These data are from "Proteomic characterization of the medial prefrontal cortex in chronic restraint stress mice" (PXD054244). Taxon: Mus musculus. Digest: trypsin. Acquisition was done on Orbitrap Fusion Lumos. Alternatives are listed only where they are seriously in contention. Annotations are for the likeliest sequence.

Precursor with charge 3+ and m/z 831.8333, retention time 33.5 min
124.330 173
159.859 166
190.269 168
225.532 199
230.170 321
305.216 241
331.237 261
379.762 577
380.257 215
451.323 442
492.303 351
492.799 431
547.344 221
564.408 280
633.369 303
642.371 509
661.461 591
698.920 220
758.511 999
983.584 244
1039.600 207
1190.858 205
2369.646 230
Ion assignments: 305.216 [whole tag]; 331.237 [y3++]; 379.762 [y4++]; 451.323 [y1]; 492.303 [b3++]; 564.408 [y2]; 633.369 [b7-H2O++]; 642.371 [b7++]; 661.461 [y3]; 698.920 [b8++]; 758.511 [y4]; 983.584 [b3]
Candidate: (tmtpro)-K(tmtpro)MDAAGTLQPNPPLK(tmtpro) (prob. 99%)
Mods: a TMTpro tag on the N-terminus, a TMTpro tag on K1 and a TMTpro tag on K15; Formula: C93[13C]21H192N22[15N]6O30S; Intensity explained: 66%; Bonds covered: 7 of 14; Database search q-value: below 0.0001; Protein match: TNF receptor-associated factor 3 (Traf3, Q60803); Residues whose order the peaks leave open: K1-D3, A4-T7, Q9-N11